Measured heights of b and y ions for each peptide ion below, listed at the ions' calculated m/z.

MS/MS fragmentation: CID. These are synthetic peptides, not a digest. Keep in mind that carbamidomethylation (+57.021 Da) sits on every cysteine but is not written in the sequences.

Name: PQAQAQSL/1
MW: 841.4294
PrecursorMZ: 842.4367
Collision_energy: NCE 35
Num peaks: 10
297.156 16 b3
347.193 3 y3
418.230 4 y4
425.214 51 b4
496.251 51 b5
546.288 11 y5
617.325 24 y6
624.310 100 b6
711.342 48 b7
745.384 3 y7

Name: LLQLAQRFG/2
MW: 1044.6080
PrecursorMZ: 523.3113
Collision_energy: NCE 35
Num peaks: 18
223.108 10 y2
227.175 15 b2
289.656 3 y5(2+)
355.234 24 b3
379.209 23 y3
410.227 61 y7(2+)
412.261 30 b7(2+)
466.769 18 y8(2+)
468.318 20 b4
485.795 100 b8(2+)
507.267 39 y4
539.355 15 b5
578.305 45 y5
667.414 13 b6
691.389 41 y6
819.447 32 y7
823.515 23 b7
932.531 2 y8

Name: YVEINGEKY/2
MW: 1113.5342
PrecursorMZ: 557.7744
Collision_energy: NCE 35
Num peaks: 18
182.081 17 y1
263.139 8 b2
310.176 3 y2
392.182 6 b3
426.709 5 y7(2+)
439.219 3 y3
467.237 100 b8(2+)
476.243 10 y8(2+)
496.240 3 y4
505.266 3 b4
610.283 7 y5
619.309 2 b5
676.330 21 b6
723.367 5 y6
805.373 7 b7
852.410 21 y7
933.468 22 b8
951.478 3 y8

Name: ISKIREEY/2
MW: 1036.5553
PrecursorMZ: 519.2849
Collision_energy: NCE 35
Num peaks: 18
182.081 4 y1
201.123 4 b2
311.124 3 y2
329.218 6 b3
355.179 1 y5(2+)
364.227 6 b6(2+)
419.227 59 y6(2+)
428.748 22 b7(2+)
440.166 7 y3
442.302 12 b4
462.743 100 y7(2+)
596.267 28 y4
598.404 4 b5
709.352 53 y5
727.446 9 b6
837.446 24 y6
856.489 6 b7
924.479 18 y7

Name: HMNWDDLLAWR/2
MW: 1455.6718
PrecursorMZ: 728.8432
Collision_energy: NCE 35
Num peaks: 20
269.107 22 b2
361.198 4 y2
383.150 4 b3
432.235 11 y3
545.319 7 y4
569.229 8 b4
641.787 2 b10(2+)
658.404 36 y5
660.314 4 y10(2+)
684.256 17 b5
773.430 22 y6
799.283 22 b6
888.457 20 y7
912.367 4 b7
1025.451 9 b8
1074.537 32 y8
1096.488 8 b9
1188.580 100 y9
1282.567 6 b10
1319.620 26 y10

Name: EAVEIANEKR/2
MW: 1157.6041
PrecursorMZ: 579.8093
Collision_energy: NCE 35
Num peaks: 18
175.119 6 y1
201.087 11 b2
300.155 8 b3
303.214 42 y2
365.714 14 y6(2+)
429.198 14 b4
430.235 19 y7(2+)
432.257 8 y3
479.769 56 y8(2+)
515.288 19 y9(2+)
542.282 6 b5
546.299 31 y4
613.319 3 b6
617.337 100 y5
730.421 67 y6
856.405 14 b8
859.463 53 y7
958.532 11 y8

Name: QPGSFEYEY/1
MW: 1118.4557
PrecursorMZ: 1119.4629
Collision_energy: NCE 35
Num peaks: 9
474.187 10 y3
517.241 6 b5
603.230 16 y4
646.283 19 b6
750.298 10 y5
809.346 39 b7
894.352 35 y7
938.389 100 b8
991.404 35 y8

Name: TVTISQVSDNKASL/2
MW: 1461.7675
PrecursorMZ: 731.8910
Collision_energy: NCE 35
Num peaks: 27
219.134 11 y2
290.171 4 y3
302.171 6 b3
415.255 6 b4
418.266 9 y4
481.251 1 y9(2+)
502.287 5 b5
532.309 9 y5
581.309 9 y11(2+)
587.309 15 b11(2+)
622.828 50 b12(2+)
630.346 12 b6
631.833 44 y12(2+)
647.336 17 y6
666.344 100 b13(2+)
681.367 4 y13(2+)
816.446 9 b8
833.436 24 y8
931.473 7 b9
961.495 14 y9
1045.516 6 b10
1048.527 31 y10
1161.611 9 y11
1173.611 22 b11
1244.648 64 b12
1262.659 14 y12
1331.680 3 b13

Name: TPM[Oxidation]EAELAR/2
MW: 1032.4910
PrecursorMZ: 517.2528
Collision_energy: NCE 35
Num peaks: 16
175.119 3 y1
199.108 4 b2
244.645 1 y4(2+)
246.156 8 y2
346.143 2 b3
359.240 13 y3
418.203 59 y7(2+)
466.729 100 y8(2+)
475.186 10 b4
488.283 20 y4
546.223 7 b5
559.320 31 y5
675.265 3 b6
688.362 22 y6
788.349 2 b7
835.398 21 y7

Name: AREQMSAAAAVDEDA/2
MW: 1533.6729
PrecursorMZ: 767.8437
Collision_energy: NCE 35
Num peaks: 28
334.124 4 y3
357.188 7 b3
423.200 5 b8(2+)
449.151 21 y4
458.719 13 b9(2+)
485.247 4 b4
494.237 7 b10(2+)
543.772 30 b11(2+)
548.220 16 y5
601.285 17 b12(2+)
616.287 6 b5
619.257 31 y6
665.806 11 b13(2+)
690.294 30 y7
703.319 80 b6
723.320 100 b14(2+)
732.325 21 y14(2+)
774.356 13 b7
832.368 4 y9
845.393 55 b8
916.431 53 b9
919.400 3 y10
987.468 28 b10
1050.441 2 y11
1086.536 60 b11
1178.499 3 y12
1201.563 4 b12
1307.542 1 y13

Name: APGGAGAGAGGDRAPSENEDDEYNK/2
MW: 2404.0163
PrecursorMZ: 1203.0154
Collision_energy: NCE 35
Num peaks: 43
411.199 2 b6
424.219 4 y3
482.236 1 b7
539.257 1 b8
553.262 15 y4
610.294 2 b9
668.289 22 y5
783.316 6 y6
839.364 19 b12
841.350 3 y14(2+)
869.375 1 b20(2+)
869.861 1 y15(2+)
898.372 4 y16(2+)
912.358 2 y7
926.888 3 b21(2+)
933.890 1 y17(2+)
962.401 2 y18(2+)
991.410 3 b22(2+)
995.465 11 b13
997.920 2 y19(2+)
1026.401 19 y8
1061.949 4 y21(2+)
1066.502 11 b14
1072.941 4 b23(2+)
1090.460 24 y22(2+)
1118.970 100 y23(2+)
1129.963 15 b24(2+)
1155.444 3 y9
1163.555 1 b15
1167.497 15 y24(2+)
1250.587 2 b16
1339.528 14 y11
1379.630 12 b17
1410.566 4 y12
1493.673 4 b18
1566.667 21 y13
1622.715 4 b19
1737.742 17 b20
1738.715 18 y15
1795.737 5 y16
1852.769 12 b21
1923.795 2 y18
1981.812 4 b22

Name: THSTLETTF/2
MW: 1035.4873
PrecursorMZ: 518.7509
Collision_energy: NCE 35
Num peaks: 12
166.086 33 y1
267.134 25 y2
368.182 20 y3
385.688 2 b7(2+)
427.194 100 b4
436.211 40 b8(2+)
497.224 15 y4
540.278 11 b5
610.308 13 y5
669.320 38 b6
770.368 33 b7
871.416 84 b8

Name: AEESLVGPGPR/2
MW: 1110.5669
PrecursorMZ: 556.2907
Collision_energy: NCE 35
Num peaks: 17
201.087 6 b2
272.172 2 y2
330.130 7 b3
417.162 3 b4
426.246 24 y4
456.251 11 y9(2+)
483.267 100 y5
520.772 2 y10(2+)
530.246 26 b5
582.336 57 y6
629.314 43 b6
686.336 13 b7
695.420 6 y7
782.452 12 y8
783.388 4 b8
840.410 1 b9
911.495 11 y9

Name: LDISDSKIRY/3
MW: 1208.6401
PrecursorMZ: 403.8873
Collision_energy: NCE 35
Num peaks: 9
229.118 12 b2
333.700 47 y5(2+)
342.202 2 b3
391.214 2 y6(2+)
434.730 14 y7(2+)
451.266 2 y3
491.272 100 y8(2+)
544.261 7 b5
548.785 62 y9(2+)